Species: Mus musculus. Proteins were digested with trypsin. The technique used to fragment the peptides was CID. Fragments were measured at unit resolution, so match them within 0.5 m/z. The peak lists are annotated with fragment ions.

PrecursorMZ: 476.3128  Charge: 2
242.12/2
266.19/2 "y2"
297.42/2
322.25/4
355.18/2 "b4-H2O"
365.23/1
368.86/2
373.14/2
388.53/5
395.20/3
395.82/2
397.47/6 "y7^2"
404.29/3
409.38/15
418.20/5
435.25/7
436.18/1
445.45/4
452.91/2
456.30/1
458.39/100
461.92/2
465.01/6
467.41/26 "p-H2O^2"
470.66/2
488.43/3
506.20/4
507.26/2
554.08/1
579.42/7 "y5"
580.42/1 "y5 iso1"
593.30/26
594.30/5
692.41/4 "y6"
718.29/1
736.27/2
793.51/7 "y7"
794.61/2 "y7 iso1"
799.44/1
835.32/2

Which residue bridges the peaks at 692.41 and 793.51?
Taking the difference yields 101.10, in agreement with threonine (T), residue mass 101.05.

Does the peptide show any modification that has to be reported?
Yes. To be listed: a heavy SILAC label on K9.

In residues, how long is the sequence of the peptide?
Peptide length = 9 residues.

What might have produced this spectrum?
GTTITLVLK(+6)
Conf.: 99%

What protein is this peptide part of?
Endoplasmin (Hsp90b1, P08113), residues 244 to 252.

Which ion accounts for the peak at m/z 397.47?
That peak, m/z 397.47, is y7^2: the last 7 residues (TITLVLK), charge 2+.

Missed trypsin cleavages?
None present.

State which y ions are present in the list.
y2, y5, y6 and y7.